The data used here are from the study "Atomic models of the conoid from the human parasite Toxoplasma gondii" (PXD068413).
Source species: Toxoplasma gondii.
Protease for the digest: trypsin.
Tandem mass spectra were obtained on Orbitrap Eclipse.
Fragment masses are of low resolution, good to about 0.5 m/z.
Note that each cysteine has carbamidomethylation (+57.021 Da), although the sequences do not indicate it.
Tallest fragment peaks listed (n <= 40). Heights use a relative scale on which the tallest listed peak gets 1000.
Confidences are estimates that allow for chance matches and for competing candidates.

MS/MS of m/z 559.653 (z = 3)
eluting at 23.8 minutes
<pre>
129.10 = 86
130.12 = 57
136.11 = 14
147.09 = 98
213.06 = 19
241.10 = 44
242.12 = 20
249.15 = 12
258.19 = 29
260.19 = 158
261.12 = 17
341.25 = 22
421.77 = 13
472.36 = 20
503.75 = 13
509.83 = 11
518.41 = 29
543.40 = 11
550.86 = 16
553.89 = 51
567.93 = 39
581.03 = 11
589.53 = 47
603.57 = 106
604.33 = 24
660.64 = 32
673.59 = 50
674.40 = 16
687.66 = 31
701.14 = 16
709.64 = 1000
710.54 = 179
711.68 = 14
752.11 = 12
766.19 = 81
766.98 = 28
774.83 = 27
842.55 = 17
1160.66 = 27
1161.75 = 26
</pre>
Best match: TRPIGRPAGEVAPDLK (confidence 0.90)
Chemical formula: C73H125N23O22 | Theoretical neutral mass: 1675.9370 Da | Share of listed intensity explained: 68% | Bond coverage: 6 of 15 | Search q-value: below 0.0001 | Source protein: Uncharacterized protein (TGME49_291880, S8EXB5)
Fragment matches: 129.10 -> y1-H2O; 147.09 -> y1; 241.10 -> b2-NH3; 258.19 -> b2; 260.19 -> y2; 341.25 -> b6++; 472.36 -> y4; 518.41 -> b10++; 553.89 -> precursor-H2O+++; 603.57 -> b12++; 709.64 -> b14++; 766.19 -> b15++